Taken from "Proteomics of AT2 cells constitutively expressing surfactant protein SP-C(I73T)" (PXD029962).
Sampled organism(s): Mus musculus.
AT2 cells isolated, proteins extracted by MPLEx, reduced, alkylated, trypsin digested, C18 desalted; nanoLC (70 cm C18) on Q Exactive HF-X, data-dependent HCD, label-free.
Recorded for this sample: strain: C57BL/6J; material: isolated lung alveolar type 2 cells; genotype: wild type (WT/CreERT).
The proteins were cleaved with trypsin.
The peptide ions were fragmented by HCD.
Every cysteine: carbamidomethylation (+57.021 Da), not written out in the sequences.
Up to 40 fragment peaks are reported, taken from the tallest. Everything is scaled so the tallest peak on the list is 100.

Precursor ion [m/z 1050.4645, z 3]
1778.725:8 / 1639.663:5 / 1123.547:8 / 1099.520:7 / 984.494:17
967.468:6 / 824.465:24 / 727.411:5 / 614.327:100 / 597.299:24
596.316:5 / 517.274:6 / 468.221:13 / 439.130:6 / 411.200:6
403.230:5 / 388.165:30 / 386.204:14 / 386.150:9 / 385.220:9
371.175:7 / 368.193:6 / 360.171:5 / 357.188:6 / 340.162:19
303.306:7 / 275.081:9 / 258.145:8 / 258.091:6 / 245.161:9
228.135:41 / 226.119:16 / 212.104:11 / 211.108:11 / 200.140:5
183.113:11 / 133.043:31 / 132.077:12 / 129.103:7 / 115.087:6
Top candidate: INCPQGQAQLREDGCCYDCPLPNQQK, probability 0.90
Molecular formula: C127H201N41O45S4 | Cleavages seen: 10 of 25 | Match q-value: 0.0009 | Observed mass: 3148.372 Da
Peak identities: 614.33 = y5, 228.14 = b2, 133.04 = imm(C(cam)), 388.17 = b3, 824.47 = y7, 597.30 = y5-NH3, 340.16 = internal PNQ, 984.49 = y8, 226.12 = internal PQ, 386.20 = y3-NH3, 468.22 = internal PNQQ, 212.10 = internal PN, 211.11 = b2-NH3, 385.22 = y3-H2O, 275.08 = internal NC, 386.15 = internal CPQ, 258.15 = y2-NH3, 1099.52 = y9, 129.10 = y1-H2O, 371.18 = internal CPL, 967.47 = y8-NH3, 517.27 = y4, 258.09 = internal CP, 411.20 = internal PQGQ, 439.13 = internal CYD, 200.14 = a2, 727.41 = y6, 360.17 = a3, 1639.66 = y13, 403.23 = y3